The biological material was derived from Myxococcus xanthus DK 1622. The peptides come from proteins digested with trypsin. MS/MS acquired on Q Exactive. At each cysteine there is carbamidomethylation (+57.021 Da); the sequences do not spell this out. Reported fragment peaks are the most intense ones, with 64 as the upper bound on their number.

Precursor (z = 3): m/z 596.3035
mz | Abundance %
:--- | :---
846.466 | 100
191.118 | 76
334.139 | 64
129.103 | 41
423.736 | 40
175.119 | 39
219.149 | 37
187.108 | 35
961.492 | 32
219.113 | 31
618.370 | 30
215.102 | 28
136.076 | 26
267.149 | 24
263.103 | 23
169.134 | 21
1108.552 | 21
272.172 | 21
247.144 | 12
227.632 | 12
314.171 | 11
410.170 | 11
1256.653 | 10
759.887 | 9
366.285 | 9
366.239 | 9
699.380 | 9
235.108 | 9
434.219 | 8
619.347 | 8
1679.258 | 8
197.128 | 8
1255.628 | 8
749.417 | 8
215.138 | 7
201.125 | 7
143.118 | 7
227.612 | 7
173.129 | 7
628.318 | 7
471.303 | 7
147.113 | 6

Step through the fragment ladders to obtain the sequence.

From precursor m/z 596.3035 and charge 3+, the neutral mass comes to 1785.889 Da.

Here is the y series, read from the C-terminus and starting from water plus a proton (19.018):
y1 175.119: +156.101 = R
y2 272.172: +97.053 = P
y4 471.303: +199.131 = a gap that fits A + K (order open)
y5 618.370: +147.067 = F
y6 749.417: +131.047 = M
y7 846.466: +97.049 = P
y8 961.492: +115.026 = D
y9 1108.552: +147.060 = F
y10 1255.628: +147.076 = F
MH+ minus the last y ion: 531.27 = unidentified residues

Beginning at a proton (1.007), read the b ions from the N-terminus:
b2 219.113: +218.106 = a gap that fits A + F (order open)
b3 334.139: +115.026 = D

From b 334.139, y 1255.628 and the neutral mass: 198.14 = possibly V + V

These steps get as far as (218.106 Da)D(198.14 Da)FFDPMF(199.131 Da)PR, leaving the gaps open.

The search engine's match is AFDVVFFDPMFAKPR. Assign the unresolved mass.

218.106 = AF (calculated 218.106)
198.14 = VV (calculated 198.137)
199.131 = AK (calculated 199.132)
Peptide mass: 1785.891 Da (calculated).

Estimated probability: 0.99
Matched peaks: 175.12 [y1], 187.11 [internal DV-CO], 191.12 [a2], 215.10 [internal DV], 219.11 [b2], 219.15 [internal VF-CO], 235.11 [internal FD-CO], 247.14 [internal VF], 263.10 [internal FD], 272.17 [y2], 314.17 [internal DVV], 334.14 [b3], 410.17 [internal FFD], 423.74 [y7++], 471.30 [y4], 618.37 [y5], 628.32 [y10++], 749.42 [y6], 846.47 [y7], 961.49 [y8], 1108.55 [y9], 1255.63 [y10]